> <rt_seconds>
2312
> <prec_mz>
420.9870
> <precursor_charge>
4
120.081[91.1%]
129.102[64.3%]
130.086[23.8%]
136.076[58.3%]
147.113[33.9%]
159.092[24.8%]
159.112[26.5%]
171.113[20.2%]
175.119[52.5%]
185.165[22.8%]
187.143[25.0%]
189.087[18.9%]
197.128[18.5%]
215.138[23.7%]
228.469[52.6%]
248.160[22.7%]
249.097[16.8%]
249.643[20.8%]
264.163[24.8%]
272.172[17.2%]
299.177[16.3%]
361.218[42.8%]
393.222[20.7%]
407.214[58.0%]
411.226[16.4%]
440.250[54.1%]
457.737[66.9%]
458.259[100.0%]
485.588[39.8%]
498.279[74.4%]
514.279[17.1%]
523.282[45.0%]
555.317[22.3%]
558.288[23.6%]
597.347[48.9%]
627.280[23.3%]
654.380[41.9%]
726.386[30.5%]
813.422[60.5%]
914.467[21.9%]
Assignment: KELSPVLTSEVHSVR 0.99
Chemical formula: C73H125N21O24
Calculated mass: 1679.9206 Da
Precursor mass error: -1.0 ppm
Intensity explained: 55%
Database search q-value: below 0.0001
Measured neutral mass: 1679.919 Da
Marked peaks:
m/z 175.119: y1
m/z 187.143: internal LT-CO
m/z 189.087: internal TS
m/z 197.128: internal PV
m/z 215.138: internal LT
m/z 249.643: y4^2
m/z 299.177: y5^2
m/z 361.218: y3
m/z 407.214: y7^2
m/z 440.250: b4-H2O
m/z 457.737: y8^2
m/z 458.259: b4
m/z 498.279: y4
m/z 514.279: y9^2
m/z 555.317: b5
m/z 597.347: y5
m/z 654.380: b6
m/z 726.386: y6
m/z 813.422: y7
m/z 914.467: y8

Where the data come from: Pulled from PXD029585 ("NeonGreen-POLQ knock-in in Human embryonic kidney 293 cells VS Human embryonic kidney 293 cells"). Taxon: Homo sapiens. Sample details: strain: HEK-293T; material: nuclear extract; extract: mNeonGreen-Trap immunoprecipitation. Peptides were generated by digestion with trypsin. Which instrument and fragmentation? Orbitrap Exploris 480 and HCD.